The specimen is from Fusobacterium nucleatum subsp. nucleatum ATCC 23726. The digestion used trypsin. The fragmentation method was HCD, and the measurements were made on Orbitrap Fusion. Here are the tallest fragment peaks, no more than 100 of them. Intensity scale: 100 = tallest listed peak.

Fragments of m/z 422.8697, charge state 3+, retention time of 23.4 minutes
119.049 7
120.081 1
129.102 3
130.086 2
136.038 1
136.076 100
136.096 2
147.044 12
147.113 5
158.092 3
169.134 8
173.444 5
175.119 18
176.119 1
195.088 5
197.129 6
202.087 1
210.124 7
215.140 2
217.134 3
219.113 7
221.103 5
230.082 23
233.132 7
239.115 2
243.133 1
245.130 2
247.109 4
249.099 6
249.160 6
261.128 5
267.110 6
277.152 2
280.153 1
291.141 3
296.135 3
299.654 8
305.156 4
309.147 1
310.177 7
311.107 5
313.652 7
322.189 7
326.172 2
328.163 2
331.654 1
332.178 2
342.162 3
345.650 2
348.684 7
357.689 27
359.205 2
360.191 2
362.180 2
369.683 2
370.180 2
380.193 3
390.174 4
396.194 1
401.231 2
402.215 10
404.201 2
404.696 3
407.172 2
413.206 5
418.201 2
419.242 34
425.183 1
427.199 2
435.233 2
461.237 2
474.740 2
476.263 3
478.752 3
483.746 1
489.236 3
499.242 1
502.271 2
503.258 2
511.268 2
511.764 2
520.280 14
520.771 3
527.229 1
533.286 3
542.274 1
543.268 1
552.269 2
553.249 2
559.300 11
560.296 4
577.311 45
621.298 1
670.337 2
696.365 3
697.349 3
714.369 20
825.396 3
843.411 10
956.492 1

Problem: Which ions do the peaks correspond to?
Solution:
  175.119 y(1)
  322.189 y(2)
  419.242 y(3)
  210.124 y(3)++
  577.311 y(5)
  714.369 y(6)
  357.689 y(6)++
  843.411 y(7)
  956.492 y(8)
  478.752 y(8)++
  552.269 y(9)++
  311.107 b(2)
  345.650 b(5)++
  158.092 y(1)-NH3
  401.231 y(3)-H2O
  402.215 y(3)-NH3
  503.258 y(4)-NH3
  559.300 y(5)-H2O
  280.153 y(5)-H2O++
  696.365 y(6)-H2O
  697.349 y(6)-NH3
  348.684 y(6)-H2O++
  825.396 y(7)-H2O
  413.206 y(7)-H2O++
  543.268 y(9)-H2O++
  247.109 b(2)-CH4SO
  360.191 b(3)-CH4SO
  489.236 b(4)-CH4SO
  396.194 a(3)
  195.088 int HG
  215.140 int LE-CO
  217.134 int PF-CO
  233.132 int M[+15.9949]L-CO
  239.115 int EH-CO
  243.133 int LE
  245.130 int PF
  249.099 int EH-H2O
  261.128 int M[+15.9949]L
  267.110 int EH
  296.135 int HGT
  362.180 int LEH-H2O
  380.193 int LEH
  527.229 int M[+15.9949]LEH
  120.081 immonium F
  136.076 immonium Y

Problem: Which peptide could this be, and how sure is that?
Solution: YM[+15.9949]LEHGTPFR
Estimated confidence: 0.99